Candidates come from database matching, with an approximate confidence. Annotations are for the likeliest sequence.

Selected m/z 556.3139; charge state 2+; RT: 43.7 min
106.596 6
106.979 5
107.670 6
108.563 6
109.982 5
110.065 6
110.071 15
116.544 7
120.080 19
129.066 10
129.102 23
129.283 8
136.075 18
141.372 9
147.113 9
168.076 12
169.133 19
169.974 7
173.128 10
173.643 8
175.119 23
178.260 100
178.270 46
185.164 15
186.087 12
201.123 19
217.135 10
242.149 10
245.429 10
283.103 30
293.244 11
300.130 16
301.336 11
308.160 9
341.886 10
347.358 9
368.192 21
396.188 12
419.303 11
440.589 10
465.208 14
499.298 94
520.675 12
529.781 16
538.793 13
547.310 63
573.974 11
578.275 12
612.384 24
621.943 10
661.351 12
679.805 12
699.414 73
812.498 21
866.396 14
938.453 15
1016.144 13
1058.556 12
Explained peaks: 175.119 y1; 499.298 y4; 612.384 y5; 699.414 y6; 812.498 y7; 186.087 b2; 300.130 b3; 168.076 b2-H2O; 283.103 b3-NH3; 396.188 b4-NH3; 547.310 p-H2O²⁺
Plausible peptides:
1. QGNLSLPLNR: 0.99
PTMs: none
Chemical formula: C47H82N16O15
Theoretical neutral mass: 1110.6146 Da
Share of listed intensity explained: 36%
Backbone bonds with an ion: 6 of 9
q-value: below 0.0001
Protein match: NAD kinase 2, mitochondrial (NADK2, A0A2I3MX30)
Position in protein: 363-372
Residues whose order the peaks leave open: Q1-G2, P7-N9

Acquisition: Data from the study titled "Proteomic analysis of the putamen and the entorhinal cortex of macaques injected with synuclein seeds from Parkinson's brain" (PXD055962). Experimental condition: organism: Papio (baboon). Proteins were subjected to digestion with trypsin. Spectra were acquired by HCD fragmentation; the instrument was Orbitrap Fusion Lumos.